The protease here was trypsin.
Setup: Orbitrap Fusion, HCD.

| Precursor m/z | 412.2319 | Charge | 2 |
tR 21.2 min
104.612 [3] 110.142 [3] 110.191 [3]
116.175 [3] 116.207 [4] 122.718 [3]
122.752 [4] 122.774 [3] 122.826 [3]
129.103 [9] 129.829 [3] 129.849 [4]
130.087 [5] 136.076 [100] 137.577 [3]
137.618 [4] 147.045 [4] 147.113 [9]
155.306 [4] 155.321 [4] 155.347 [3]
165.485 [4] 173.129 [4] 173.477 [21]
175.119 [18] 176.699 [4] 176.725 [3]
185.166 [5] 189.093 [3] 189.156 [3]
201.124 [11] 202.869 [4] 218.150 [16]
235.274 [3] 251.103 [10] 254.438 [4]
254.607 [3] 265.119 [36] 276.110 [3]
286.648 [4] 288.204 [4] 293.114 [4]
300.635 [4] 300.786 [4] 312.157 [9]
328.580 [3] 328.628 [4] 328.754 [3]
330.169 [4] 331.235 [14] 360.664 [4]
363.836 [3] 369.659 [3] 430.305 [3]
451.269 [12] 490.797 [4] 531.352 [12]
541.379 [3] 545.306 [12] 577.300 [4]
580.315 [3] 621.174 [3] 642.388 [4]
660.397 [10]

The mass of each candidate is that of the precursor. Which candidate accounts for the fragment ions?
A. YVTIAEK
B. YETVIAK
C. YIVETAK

Answer: B, YETVIAK. Counting the matched b and y ions gives 2 for A, 7 for B and 3 for C.

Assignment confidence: almost certain
Matched peaks:
147.11	y1
218.15	y2
331.24	y3
430.31	y4
531.35	y5
660.40	y6
293.11	b2
129.10	y1-18
130.09	y1-17
201.12	y2-17
642.39	y6-18
265.12	a2
312.16	int(ETV-18)
330.17	int(ETV)
136.08	Y immonium